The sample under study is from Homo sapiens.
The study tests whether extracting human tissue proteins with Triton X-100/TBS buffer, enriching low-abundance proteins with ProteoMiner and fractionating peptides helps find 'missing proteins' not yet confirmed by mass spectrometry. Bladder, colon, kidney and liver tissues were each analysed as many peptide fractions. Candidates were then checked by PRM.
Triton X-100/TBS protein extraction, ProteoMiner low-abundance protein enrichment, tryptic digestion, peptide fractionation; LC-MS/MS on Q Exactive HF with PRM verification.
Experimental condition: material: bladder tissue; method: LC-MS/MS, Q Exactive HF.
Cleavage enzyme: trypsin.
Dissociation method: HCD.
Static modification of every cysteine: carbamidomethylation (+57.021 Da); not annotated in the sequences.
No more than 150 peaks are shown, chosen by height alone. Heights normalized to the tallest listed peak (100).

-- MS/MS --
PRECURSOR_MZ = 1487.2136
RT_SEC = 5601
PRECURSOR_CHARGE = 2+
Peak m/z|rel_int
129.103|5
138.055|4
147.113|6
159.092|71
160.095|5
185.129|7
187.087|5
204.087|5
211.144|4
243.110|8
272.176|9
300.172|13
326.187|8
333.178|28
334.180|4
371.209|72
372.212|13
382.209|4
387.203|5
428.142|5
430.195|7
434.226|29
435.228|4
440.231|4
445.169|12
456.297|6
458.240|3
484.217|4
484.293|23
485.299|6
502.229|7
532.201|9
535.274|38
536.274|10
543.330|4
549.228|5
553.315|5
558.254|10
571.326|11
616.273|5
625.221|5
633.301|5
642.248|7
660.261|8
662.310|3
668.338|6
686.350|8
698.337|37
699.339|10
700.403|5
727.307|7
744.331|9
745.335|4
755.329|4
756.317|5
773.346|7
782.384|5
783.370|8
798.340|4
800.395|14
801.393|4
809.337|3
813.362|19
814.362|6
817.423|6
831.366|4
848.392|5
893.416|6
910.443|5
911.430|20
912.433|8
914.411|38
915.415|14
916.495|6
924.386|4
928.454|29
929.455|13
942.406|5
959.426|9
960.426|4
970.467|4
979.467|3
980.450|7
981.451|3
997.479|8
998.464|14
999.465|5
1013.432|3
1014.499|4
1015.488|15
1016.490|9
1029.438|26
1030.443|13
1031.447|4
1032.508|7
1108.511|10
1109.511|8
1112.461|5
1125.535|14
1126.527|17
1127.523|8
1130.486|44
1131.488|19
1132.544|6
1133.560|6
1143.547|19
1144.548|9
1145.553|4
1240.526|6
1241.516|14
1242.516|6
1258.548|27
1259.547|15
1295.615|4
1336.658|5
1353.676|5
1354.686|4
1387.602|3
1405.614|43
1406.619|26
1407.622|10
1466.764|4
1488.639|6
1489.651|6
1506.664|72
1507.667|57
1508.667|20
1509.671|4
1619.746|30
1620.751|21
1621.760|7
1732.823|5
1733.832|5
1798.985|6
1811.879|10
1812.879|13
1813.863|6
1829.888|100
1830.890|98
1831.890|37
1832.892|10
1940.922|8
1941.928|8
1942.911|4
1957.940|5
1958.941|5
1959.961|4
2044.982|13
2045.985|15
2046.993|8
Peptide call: ALWLSDNQSQPLLTFQTDTDYTTGEK at M+1, probability 0.90
Modified residues: none | Chemical formula: C131H198N32O47 | Explained intensity: 85% | Protein match: Leucine-rich repeat-containing protein 1 (LRRC1, Q9BTT6) | Species: Homo sapiens | Precursor neutral mass: 2972.413 Da (M+1 peak) | Order taken from the database: A1-L2, G24-E25
Fragment ions:
y16: 1829.888
y16 isotope: 1830.890
b3: 371.209
y13: 1506.664
W immonium: 159.092
y13 isotope: 1507.667
y10: 1130.486
y12: 1405.614
y5: 535.274
y8: 914.411
y6: 698.337
y16 2nd isotope: 1831.890
y14: 1619.746
b8: 928.454
y4: 434.226
y3: 333.178
y11: 1258.548
y12 isotope: 1406.619
y9: 1029.438
b4: 484.293
y14 isotope: 1620.751
b8-NH3: 911.430
y13 2nd isotope: 1508.667
y10 isotope: 1131.488
b10: 1143.547
y7: 813.362
b10-NH3: 1126.527
b9: 1015.488
y11 isotope: 1259.547
y18 isotope: 2045.985
y11-NH3: 1241.516
y8 isotope: 915.415
b9-NH3: 998.464
b10-H2O: 1125.535
b7: 800.395
b3 isotope: 372.212
y18: 2044.982
y16-H2O isotope: 1812.879
internal LW: 300.172
b8 isotope: 929.455
y9 isotope: 1030.443
internal SDNQ: 445.169
b5: 571.326
y6 isotope: 699.339
y5 isotope: 536.274
y16 3rd isotope: 1832.892
y12 2nd isotope: 1407.622
y16-H2O: 1811.879
internal LW-CO: 272.176
b9 isotope: 1016.490
b10 isotope: 1144.548
y17-NH3: 1940.922
internal NQ: 243.110
y17-NH3 isotope: 1941.928
b9-H2O: 997.479
b8-NH3 isotope: 912.433
b6: 686.350
b10-NH3 isotope: 1127.523
y18 2nd isotope: 2046.993
b7-NH3: 783.370
internal WLSD: 502.229
b2: 185.129
y14 2nd isotope: 1621.760
internal LSDN: 430.195
b4 isotope: 485.299
y7 isotope: 814.362
y11-NH3 isotope: 1242.516
y11-H2O: 1240.526
a4: 456.297
y1: 147.113
b6-H2O: 668.338
internal WLS: 387.203
y17 isotope: 1958.941
b12-NH3: 1336.658
b9-NH3 isotope: 999.465
b12: 1353.676
b8-H2O: 910.443
b5-H2O: 553.315
W immonium isotope: 160.095
y15: 1732.823
internal PLLTFQ: 700.403
y1-H2O: 129.103
b7-H2O: 782.384
y17: 1957.940
y15 isotope: 1733.832
b10 2nd isotope: 1145.553
a5: 543.330
y9 2nd isotope: 1031.447
y4 isotope: 435.228
b13: 1466.764
y17-H2O 2+: 970.467
b12 isotope: 1354.686
y17 2nd isotope: 1959.961
y13 3rd isotope: 1509.671
b7 isotope: 801.393
y3 isotope: 334.180
internal PL: 211.144
y17 2+: 979.467
y12-H2O: 1387.602